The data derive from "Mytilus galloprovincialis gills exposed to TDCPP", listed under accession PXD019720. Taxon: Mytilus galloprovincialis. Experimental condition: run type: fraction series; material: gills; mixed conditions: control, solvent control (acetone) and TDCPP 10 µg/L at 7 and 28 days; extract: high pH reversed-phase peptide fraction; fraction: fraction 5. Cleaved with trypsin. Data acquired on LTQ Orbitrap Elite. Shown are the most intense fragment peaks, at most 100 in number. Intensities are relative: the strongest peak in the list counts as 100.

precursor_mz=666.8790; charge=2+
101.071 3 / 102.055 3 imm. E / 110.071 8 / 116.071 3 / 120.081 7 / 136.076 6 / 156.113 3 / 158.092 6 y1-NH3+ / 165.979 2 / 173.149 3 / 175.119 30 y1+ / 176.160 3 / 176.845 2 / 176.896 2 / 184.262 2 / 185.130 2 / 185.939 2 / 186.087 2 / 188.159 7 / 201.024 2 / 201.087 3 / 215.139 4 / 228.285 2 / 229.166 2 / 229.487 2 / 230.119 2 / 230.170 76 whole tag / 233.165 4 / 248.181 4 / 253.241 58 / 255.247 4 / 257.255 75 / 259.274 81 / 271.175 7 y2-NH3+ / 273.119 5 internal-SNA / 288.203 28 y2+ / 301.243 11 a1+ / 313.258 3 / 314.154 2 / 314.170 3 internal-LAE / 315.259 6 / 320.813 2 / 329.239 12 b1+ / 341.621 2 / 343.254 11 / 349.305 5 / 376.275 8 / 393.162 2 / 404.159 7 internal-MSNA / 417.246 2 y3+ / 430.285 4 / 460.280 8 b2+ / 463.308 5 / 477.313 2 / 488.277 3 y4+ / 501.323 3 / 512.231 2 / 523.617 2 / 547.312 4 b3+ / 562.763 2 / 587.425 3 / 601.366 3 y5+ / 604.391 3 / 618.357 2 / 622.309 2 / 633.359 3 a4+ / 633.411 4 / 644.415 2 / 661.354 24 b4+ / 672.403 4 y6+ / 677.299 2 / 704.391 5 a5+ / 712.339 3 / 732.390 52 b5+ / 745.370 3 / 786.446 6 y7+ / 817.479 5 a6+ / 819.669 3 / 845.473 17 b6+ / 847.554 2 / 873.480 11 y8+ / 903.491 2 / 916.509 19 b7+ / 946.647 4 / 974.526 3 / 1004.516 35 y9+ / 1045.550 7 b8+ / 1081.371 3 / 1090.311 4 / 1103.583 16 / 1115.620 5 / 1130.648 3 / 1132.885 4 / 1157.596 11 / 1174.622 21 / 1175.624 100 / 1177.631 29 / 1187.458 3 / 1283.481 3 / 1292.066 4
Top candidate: (+229.16)-VMSNALAELR
Confidence: secure, 99%
Competing matches: none found
Elemental formula: C54[13C]4H102N15[15N]O17S | Theoretical neutral mass: 1331.7434 Da | Share of listed intensity explained: 40% | Bond coverage: 9 of 9 | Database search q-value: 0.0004 | From protein: Talin (MGAL_10B081162, A0A8B6F0P5) | Protein positions: 1039-1048 | Taxon: Mytilus galloprovincialis